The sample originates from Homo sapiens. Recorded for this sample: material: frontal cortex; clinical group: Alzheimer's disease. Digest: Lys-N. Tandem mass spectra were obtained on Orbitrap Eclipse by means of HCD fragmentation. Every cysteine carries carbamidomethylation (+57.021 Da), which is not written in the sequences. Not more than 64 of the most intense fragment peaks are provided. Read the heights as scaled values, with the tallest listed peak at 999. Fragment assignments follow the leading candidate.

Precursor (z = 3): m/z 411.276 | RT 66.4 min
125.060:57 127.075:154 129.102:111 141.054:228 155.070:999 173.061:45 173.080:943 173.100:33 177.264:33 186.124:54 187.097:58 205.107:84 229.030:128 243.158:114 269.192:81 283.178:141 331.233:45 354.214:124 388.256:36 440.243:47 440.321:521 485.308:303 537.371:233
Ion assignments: y5++ = 243.158; b5++ = 269.192; internal PGK = 283.178; y3 = 331.233; internal PGKA = 354.214; y4 = 388.256; b4 = 440.321; y5 = 485.308; b5 = 537.371
Best match: KIVVPPLPGKAL (very likely, 90%)
Mods: none; Elemental formula: C60H106N14O13; Explained intensity: 35%; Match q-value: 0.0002; Source protein: Sorting nexin-12 (SNX12, Q9UMY4); Location: 87-98; Organism: Homo sapiens; Precursor neutral mass: 1230.806 Da; Order taken from the database: K1-V4, P6-L7, K10-L12